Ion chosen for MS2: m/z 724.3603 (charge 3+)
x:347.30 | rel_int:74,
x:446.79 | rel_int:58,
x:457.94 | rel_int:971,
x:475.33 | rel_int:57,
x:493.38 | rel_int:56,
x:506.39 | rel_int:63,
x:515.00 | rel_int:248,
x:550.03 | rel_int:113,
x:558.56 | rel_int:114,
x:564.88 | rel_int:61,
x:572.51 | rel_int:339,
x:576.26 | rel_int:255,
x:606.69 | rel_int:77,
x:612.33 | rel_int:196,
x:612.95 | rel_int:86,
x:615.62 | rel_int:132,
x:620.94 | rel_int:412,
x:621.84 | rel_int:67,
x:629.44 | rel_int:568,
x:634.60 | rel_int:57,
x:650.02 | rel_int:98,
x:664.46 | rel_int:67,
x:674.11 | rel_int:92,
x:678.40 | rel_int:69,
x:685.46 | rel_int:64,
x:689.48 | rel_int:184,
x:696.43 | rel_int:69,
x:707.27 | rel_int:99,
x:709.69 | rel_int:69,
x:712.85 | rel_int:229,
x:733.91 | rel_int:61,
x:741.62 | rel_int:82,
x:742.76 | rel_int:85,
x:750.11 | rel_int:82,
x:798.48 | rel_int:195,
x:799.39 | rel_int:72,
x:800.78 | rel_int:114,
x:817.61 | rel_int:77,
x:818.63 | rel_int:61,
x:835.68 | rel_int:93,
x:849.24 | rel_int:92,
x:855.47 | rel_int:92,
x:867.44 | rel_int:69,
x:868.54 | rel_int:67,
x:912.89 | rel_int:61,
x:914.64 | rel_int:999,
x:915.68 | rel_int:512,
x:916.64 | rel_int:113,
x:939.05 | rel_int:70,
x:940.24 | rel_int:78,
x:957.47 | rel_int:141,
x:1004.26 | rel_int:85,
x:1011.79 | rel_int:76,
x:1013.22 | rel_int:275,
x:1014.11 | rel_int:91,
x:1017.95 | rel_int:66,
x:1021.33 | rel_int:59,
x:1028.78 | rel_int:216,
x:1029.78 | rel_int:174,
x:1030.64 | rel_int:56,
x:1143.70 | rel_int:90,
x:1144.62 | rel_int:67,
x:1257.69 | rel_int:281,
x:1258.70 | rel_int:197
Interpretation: WNHWDQYLNPQITQSIK
ID confidence: confident, 99%
Also possible: none found
PTMs: none; Matched intensity: 60%; Bonds covered: 8 of 16; From protein: Large ribosomal subunit protein uL15/eL18 domain-containing protein (Tb05.6E7.1030, Q57U68); Location: 79-95; Species: Trypanosoma brucei; Neutral mass: 2170.059 Da; Order taken from the database: W1-L8, S15-I16
Interpreted peaks: y3 347.30, y8²⁺ 457.94, y4 475.33, y9²⁺ 515.00, b8²⁺ 572.51, y5 576.26, b9²⁺ 629.44, y6 689.48, b12²⁺ 798.48, y7 817.61, b13²⁺ 849.24, y8 914.64, y8 isotope 915.68, b16-H2O²⁺ 1004.26, b16²⁺ 1013.22, y9 1028.78, y9 isotope 1029.78, b8 1143.70, b8 isotope 1144.62, b9 1257.69, b9 isotope 1258.70

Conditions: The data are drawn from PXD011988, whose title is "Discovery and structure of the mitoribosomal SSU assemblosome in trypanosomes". The sample is from Trypanosoma brucei brucei TREU927. Experimental condition: strain: TREU927; material: affinity-purified mitoribosomal small subunit assembly intermediate. Enzyme: trypsin. Measured on LTQ Orbitrap Elite. Fragments were measured at unit resolution, so match them within 0.5 m/z.